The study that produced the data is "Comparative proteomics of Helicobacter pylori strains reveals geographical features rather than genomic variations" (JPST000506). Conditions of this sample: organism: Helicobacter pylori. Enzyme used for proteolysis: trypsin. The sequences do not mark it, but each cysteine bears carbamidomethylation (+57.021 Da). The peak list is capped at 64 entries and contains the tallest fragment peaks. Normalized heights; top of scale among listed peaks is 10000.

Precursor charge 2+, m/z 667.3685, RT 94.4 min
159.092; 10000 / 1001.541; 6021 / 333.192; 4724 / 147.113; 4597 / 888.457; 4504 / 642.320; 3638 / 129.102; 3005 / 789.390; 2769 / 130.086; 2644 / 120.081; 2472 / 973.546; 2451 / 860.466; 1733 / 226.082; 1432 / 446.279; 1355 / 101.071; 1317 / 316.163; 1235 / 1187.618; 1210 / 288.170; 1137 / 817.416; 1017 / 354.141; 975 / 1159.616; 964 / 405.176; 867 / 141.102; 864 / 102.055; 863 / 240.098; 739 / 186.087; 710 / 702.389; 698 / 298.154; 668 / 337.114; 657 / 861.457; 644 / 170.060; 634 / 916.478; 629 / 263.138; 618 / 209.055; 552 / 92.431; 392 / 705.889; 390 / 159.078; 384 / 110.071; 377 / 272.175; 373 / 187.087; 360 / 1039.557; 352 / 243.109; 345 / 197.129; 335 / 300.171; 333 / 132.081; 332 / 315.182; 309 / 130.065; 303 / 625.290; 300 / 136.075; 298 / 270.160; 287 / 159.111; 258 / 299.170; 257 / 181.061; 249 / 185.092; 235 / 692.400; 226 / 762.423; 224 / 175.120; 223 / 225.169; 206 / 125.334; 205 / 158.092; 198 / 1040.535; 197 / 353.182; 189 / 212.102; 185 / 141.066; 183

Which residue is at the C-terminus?
K = lysine.

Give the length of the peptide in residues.
10 residues.

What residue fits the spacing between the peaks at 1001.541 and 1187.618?
Subtraction gives 186.077, which matches the residue mass of tryptophan (W) (186.079).

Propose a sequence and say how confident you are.
1) RLEQDFVLWK (high)

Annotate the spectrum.
159.092 [imm W]; 1001.541 [b8]; 333.192 [y2]; 147.113 [y1]; 888.457 [b7]; 642.320 [b5]; 129.102 [y1-H2O]; 789.390 [b6]; 130.086 [y1-NH3]; 120.081 [imm F]; 973.546 [a8]; 860.466 [a7]; 446.279 [y3]; 101.071 [imm Q]; 316.163 [y2-NH3]; 1187.618 [b9]; 1159.616 [y9-H2O]; 102.055 [imm E]; 272.175 [LW-CO internal]; 300.171 [LW internal]; 315.182 [y2-H2O]; 625.290 [b5-NH3]

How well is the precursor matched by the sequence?
Against the calculated m/z of 667.3668, the error is +2.6 ppm.

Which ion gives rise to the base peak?
m/z 159.092 is due to imm W, that is, the immonium ion of tryptophan.